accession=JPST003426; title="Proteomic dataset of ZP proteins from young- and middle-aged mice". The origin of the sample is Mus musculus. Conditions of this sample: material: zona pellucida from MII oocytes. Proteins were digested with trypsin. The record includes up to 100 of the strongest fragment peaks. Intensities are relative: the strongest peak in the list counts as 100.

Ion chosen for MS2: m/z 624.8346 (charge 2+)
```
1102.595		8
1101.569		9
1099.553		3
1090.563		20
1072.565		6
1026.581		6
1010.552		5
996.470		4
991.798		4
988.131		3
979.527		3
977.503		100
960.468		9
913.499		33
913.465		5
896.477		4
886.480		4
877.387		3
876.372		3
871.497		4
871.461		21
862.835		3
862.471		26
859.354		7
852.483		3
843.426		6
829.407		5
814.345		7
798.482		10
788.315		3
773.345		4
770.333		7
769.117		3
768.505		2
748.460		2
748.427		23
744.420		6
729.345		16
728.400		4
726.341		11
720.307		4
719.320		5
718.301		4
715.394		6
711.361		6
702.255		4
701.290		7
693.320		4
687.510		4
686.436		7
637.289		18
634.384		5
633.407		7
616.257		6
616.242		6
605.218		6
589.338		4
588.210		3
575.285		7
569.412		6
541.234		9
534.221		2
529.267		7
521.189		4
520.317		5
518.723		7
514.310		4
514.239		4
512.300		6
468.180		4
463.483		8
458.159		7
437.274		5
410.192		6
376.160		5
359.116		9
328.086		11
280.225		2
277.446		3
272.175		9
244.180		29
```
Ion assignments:
* 520.317 = y4
* 633.407 = y5
* 748.427 = y6
* 862.471 = y7
* 977.503 = y8
* 1090.563 = y9
* 616.257 = b5
* 729.345 = b6
* 876.372 = b7
* 913.499 = y8-CH4SO
* 960.468 = y8-NH3
* 1026.581 = y9-CH4SO
* 1072.565 = y9-H2O
* 859.354 = b7-NH3
Putative IDs:
* (cam)-TLDNDIM(ox)LIK	85%
* anything else	15%
PTMs: carbamidomethylation on the N-terminus and oxidation on M7
Chemical formula: C53H93N13O19S
Calculated mass: 1247.6431 Da
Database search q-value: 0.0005